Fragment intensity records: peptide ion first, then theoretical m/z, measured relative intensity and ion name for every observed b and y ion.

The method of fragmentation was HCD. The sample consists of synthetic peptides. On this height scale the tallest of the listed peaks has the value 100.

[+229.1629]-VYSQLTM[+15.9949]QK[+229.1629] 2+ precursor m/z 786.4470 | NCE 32
Peak: 329.24, Intensity: 100 b1
Peak: 376.28, Intensity: 49 y1
Peak: 492.30, Intensity: 44 b2
Peak: 504.33, Intensity: 30 y2
Peak: 579.33, Intensity: 28 b3
Peak: 651.37, Intensity: 7 y3
Peak: 707.39, Intensity: 53 b4
Peak: 752.42, Intensity: 22 y4
Peak: 820.48, Intensity: 48 b5
Peak: 865.50, Intensity: 8 y5
Peak: 921.52, Intensity: 27 b6
Peak: 993.56, Intensity: 7 y6
Peak: 1080.59, Intensity: 19 y7
Peak: 1196.62, Intensity: 8 b8
Peak: 1243.66, Intensity: 27 y8

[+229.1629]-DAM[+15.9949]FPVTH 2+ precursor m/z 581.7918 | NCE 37
Peak: 156.08, Intensity: 100 y1
Peak: 257.12, Intensity: 52 y2
Peak: 345.20, Intensity: 12 b1
Peak: 356.19, Intensity: 1 y3
Peak: 416.23, Intensity: 15 b2
Peak: 453.25, Intensity: 8 y4
Peak: 563.27, Intensity: 33 b3
Peak: 710.34, Intensity: 39 b4
Peak: 807.39, Intensity: 4 b5
Peak: 906.46, Intensity: 7 b6
Peak: 1007.51, Intensity: 2 b7

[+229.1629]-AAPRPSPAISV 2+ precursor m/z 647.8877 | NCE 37
Peak: 118.09, Intensity: 11 y1
Peak: 205.12, Intensity: 59 y2
Peak: 301.21, Intensity: 43 b1
Peak: 318.20, Intensity: 6 y3
Peak: 361.73, Intensity: 3 b5 2+
Peak: 372.24, Intensity: 55 b2
Peak: 405.25, Intensity: 18 b6 2+
Peak: 453.77, Intensity: 5 b7 2+
Peak: 486.29, Intensity: 16 y5
Peak: 489.29, Intensity: 89 b8 2+
Peak: 545.83, Intensity: 100 b9 2+
Peak: 589.35, Intensity: 85 b10 2+
Peak: 625.40, Intensity: 20 b4
Peak: 670.38, Intensity: 10 y7
Peak: 809.48, Intensity: 4 b6
Peak: 906.54, Intensity: 5 b7
Peak: 923.53, Intensity: 36 y9
Peak: 977.57, Intensity: 36 b8
Peak: 994.57, Intensity: 27 y10
Peak: 1090.66, Intensity: 13 b9
Peak: 1177.69, Intensity: 3 b10

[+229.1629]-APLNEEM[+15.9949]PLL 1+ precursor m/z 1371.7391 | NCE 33
Peak: 301.21, Intensity: 60 b1
Peak: 342.24, Intensity: 11 y3
Peak: 398.26, Intensity: 7 b2
Peak: 489.27, Intensity: 5 y4
Peak: 511.34, Intensity: 22 b3
Peak: 625.39, Intensity: 27 b4
Peak: 754.43, Intensity: 39 b5
Peak: 883.47, Intensity: 100 b6
Peak: 1030.51, Intensity: 24 b7
Peak: 1071.54, Intensity: 7 y9
Peak: 1127.56, Intensity: 1 b8
Peak: 1240.64, Intensity: 5 b9

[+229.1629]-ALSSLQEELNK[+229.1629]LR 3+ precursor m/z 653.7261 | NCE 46
Peak: 175.12, Intensity: 63 y1
Peak: 288.20, Intensity: 11 y2
Peak: 301.21, Intensity: 78 b1
Peak: 323.23, Intensity: 3 y3 2+
Peak: 380.26, Intensity: 3 y4 2+
Peak: 414.29, Intensity: 45 b2
Peak: 436.80, Intensity: 12 y5 2+
Peak: 501.32, Intensity: 64 b3
Peak: 565.84, Intensity: 2 y7 2+
Peak: 588.36, Intensity: 100 b4
Peak: 629.87, Intensity: 2 y8 2+
Peak: 645.46, Intensity: 5 y3
Peak: 701.44, Intensity: 34 b5
Peak: 729.93, Intensity: 3 y10 2+
Peak: 759.50, Intensity: 9 y4
Peak: 773.44, Intensity: 4 y11 2+
Peak: 829.50, Intensity: 20 b6
Peak: 829.99, Intensity: 3 y12 2+
Peak: 872.59, Intensity: 11 y5
Peak: 893.03, Intensity: 3 b12 2+
Peak: 958.54, Intensity: 11 b7
Peak: 1001.63, Intensity: 9 y6
Peak: 1087.58, Intensity: 10 b8
Peak: 1130.67, Intensity: 11 y7
Peak: 1200.67, Intensity: 2 b9
Peak: 1258.73, Intensity: 9 y8
Peak: 1314.71, Intensity: 2 b10
Peak: 1458.85, Intensity: 4 y10
Peak: 1545.88, Intensity: 4 y11

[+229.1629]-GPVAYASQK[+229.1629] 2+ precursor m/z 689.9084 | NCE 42
Peak: 287.19, Intensity: 87 b1
Peak: 376.28, Intensity: 77 y1
Peak: 384.24, Intensity: 18 b2
Peak: 483.31, Intensity: 79 b3
Peak: 504.33, Intensity: 32 y2
Peak: 554.35, Intensity: 100 b4
Peak: 591.37, Intensity: 59 y3
Peak: 662.40, Intensity: 53 y4
Peak: 717.41, Intensity: 58 b5
Peak: 788.45, Intensity: 32 b6
Peak: 825.47, Intensity: 39 y5
Peak: 875.48, Intensity: 20 b7
Peak: 896.50, Intensity: 33 y6
Peak: 995.57, Intensity: 7 y7
Peak: 1003.54, Intensity: 8 b8
Peak: 1092.63, Intensity: 13 y8

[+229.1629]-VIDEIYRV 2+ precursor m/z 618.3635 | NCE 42
Peak: 118.09, Intensity: 3 y1
Peak: 274.19, Intensity: 8 y2
Peak: 329.24, Intensity: 46 b1
Peak: 437.25, Intensity: 5 y3
Peak: 442.32, Intensity: 19 b2
Peak: 550.33, Intensity: 15 y4
Peak: 557.35, Intensity: 88 b3
Peak: 559.82, Intensity: 5 b7 2+
Peak: 679.38, Intensity: 35 y5
Peak: 686.39, Intensity: 100 b4
Peak: 794.40, Intensity: 7 y6
Peak: 799.48, Intensity: 31 b5
Peak: 907.49, Intensity: 17 y7
Peak: 962.54, Intensity: 9 b6

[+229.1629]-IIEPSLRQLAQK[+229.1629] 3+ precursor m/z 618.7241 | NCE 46
Peak: 343.25, Intensity: 100 b1
Peak: 376.28, Intensity: 59 y1
Peak: 456.34, Intensity: 51 b2
Peak: 486.81, Intensity: 2 y6 2+
Peak: 504.33, Intensity: 33 y2
Peak: 519.83, Intensity: 9 b7 2+
Peak: 543.35, Intensity: 2 y7 2+
Peak: 575.37, Intensity: 50 y3
Peak: 583.86, Intensity: 1 b8 2+
Peak: 585.38, Intensity: 92 b3
Peak: 635.40, Intensity: 40 y9 2+
Peak: 682.43, Intensity: 6 b4
Peak: 688.46, Intensity: 20 y4
Peak: 699.92, Intensity: 3 y10 2+
Peak: 756.46, Intensity: 9 y11 2+
Peak: 769.47, Intensity: 27 b5
Peak: 816.51, Intensity: 9 y5
Peak: 882.55, Intensity: 8 b6
Peak: 1269.78, Intensity: 4 y9

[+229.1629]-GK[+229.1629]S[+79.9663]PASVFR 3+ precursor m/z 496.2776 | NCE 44
Peak: 175.12, Intensity: 100 y1
Peak: 287.19, Intensity: 12 b1
Peak: 322.19, Intensity: 12 y2
Peak: 322.73, Intensity: 20 b2 2+
Peak: 406.23, Intensity: 6 b3 2+
Peak: 421.26, Intensity: 6 y3
Peak: 490.27, Intensity: 6 b5 2+
Peak: 508.29, Intensity: 11 y4
Peak: 579.32, Intensity: 7 y5
Peak: 676.38, Intensity: 41 y6